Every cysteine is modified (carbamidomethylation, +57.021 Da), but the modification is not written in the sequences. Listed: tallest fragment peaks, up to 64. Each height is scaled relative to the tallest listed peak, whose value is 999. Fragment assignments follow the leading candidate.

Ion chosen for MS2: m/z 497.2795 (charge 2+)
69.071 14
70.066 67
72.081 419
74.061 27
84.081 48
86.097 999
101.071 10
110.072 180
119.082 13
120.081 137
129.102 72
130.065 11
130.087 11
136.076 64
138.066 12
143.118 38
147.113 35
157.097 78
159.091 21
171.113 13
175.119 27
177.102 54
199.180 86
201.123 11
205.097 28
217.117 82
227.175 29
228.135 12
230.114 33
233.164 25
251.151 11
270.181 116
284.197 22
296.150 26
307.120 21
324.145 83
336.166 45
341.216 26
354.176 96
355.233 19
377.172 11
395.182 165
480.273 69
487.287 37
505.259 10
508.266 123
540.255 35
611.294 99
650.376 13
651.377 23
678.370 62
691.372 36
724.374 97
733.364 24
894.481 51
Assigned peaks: 217.117 [y(2)]; 354.176 [y(3)]; 540.255 [y(4)]; 611.294 [y(5)]; 724.374 [y(6)]; 894.481 [y(8)]; 157.097 [b(2)]; 270.181 [b(3)]; 336.166 [y(3)-H2O]; 129.102 [a(2)]; 143.118 [internal GI-CO]; 171.113 [internal GI]; 199.180 [internal II-CO]; 227.175 [internal II]; 284.197 [internal GII]; 296.150 [internal WH-CO]; 324.145 [internal WH]; 355.233 [internal GIIA]; 395.182 [internal AWH]; 508.266 [internal IAWH]; 70.066 [P immonium]; 72.081 [V immonium]; 74.061 [T immonium]; 86.097 [L/I immonium]; 110.072 [H immonium]; 159.091 [W immonium]
Suggested sequence: VGIIAWHPT
Match probability: 0.99
Theoretical neutral mass: 992.5444 Da | Source protein: Coronin-1B (CORO1B, Q9BR76) | Protein's organism: Homo sapiens | Neutral mass: 992.544 Da | Residues whose order the peaks leave open: P8-T9

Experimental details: Source organism: Homo sapiens. Sample conditions: run type: fraction series; strain: Hep3B; material: cells; health: hepatocellular carcinoma; method: Q Exactive, data-dependent LC-MS/MS; fraction: fraction 13. Fragmentation type: HCD.